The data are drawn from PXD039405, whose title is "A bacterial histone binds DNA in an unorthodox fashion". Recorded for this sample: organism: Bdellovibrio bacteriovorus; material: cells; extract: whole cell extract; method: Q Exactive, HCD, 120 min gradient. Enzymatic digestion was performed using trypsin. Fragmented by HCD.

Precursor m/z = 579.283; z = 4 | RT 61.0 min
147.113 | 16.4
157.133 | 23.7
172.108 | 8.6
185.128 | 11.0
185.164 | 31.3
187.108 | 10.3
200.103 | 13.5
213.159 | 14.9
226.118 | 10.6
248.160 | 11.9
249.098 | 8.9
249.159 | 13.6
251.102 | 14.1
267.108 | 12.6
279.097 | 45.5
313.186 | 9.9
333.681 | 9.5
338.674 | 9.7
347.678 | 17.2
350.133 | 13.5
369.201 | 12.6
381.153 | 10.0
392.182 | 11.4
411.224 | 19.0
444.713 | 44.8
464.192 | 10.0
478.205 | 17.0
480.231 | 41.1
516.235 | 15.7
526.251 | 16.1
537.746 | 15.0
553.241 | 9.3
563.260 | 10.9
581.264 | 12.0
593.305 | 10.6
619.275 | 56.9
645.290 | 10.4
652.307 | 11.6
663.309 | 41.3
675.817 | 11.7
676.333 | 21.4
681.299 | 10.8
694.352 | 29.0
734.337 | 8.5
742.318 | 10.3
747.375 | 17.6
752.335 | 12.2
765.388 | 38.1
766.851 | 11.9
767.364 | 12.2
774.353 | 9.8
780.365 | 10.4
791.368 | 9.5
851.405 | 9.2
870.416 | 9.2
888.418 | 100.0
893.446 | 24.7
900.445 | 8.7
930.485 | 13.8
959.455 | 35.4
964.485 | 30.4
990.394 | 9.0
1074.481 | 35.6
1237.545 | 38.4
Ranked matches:
#1 IVEHNTAQAIYDAPQHDYTK | near certain
Intensity explained: 83%
Cleavages seen: 17 of 19
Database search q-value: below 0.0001
Organism: Bdellovibrio bacteriovorus
Precursor neutral mass: 2313.103 Da
Residues whose order the peaks leave open: E3-N5
Assignments:
147.113	y_1
157.133	internal AI-CO
172.108	internal AQ-CO
185.128	internal AI
185.164	a_2
200.103	internal AQ
213.159	b_2
226.118	internal PQ
248.160	y_2
249.098	internal EH-H2O
251.102	internal YD-CO
267.108	internal EH
279.097	internal YD
313.186	internal QAI
338.674	b_6-H2O++
347.678	b_6++
350.133	internal YDA
381.153	internal EHN
392.182	internal IYD
411.224	y_3
444.713	y_7++
478.205	internal PQHD
480.231	y_8++
526.251	y_4
537.746	y_9++
593.305	b_5
619.275	y_10++
645.290	y_5-H2O
663.309	y_5
675.817	y_11++
676.333	b_6-H2O
694.352	b_6
734.337	y_19+++
742.318	internal PQHDYT
747.375	b_7-H2O
765.388	b_7
766.851	y_13-NH3++
791.368	y_6
870.416	y_7-H2O
888.418	y_7
893.446	b_8
959.455	y_8
964.485	b_9
1074.481	y_9
1237.545	y_10